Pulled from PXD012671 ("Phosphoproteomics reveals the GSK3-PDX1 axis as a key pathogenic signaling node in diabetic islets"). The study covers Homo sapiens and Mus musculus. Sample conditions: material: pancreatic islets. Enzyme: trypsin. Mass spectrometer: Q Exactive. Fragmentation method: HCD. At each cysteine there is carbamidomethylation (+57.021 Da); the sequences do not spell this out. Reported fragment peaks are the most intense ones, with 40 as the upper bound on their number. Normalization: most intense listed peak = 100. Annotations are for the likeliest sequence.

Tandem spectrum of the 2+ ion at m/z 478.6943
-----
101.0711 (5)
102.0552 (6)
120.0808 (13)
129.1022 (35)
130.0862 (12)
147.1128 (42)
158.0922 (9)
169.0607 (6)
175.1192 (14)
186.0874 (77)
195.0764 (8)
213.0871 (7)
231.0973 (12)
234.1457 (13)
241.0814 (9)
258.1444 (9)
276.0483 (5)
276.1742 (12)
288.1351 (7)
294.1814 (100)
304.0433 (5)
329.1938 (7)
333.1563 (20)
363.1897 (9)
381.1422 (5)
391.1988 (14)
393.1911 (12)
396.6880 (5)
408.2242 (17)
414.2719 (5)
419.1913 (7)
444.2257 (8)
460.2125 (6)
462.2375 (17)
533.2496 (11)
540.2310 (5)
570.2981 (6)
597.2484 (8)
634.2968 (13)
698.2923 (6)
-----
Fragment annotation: 175.1192 is y1 | 634.2968 is y6-64 | 393.1911 is y3 | 231.0973 is a2 | 533.2496 is y5-64 | 158.0922 is y1-17 | 241.0814 is b2-18 | 597.2484 is y5 | 329.1938 is y3-64 | 102.0552 is a1 | 698.2923 is y6 | 540.2310 is y4
Assignment: EETGM[Oxidation]AM[Oxidation]R (90%)
Modifications: oxidation on M5 and oxidation on M7
Formula: C35H61N11O16S2
Precursor mass error: +0.1 ppm
Share of listed intensity explained: 19%
Backbone bonds with an ion: 5 of 7
Neutral mass: 955.374 Da
Residues the ladder does not order: A6-M7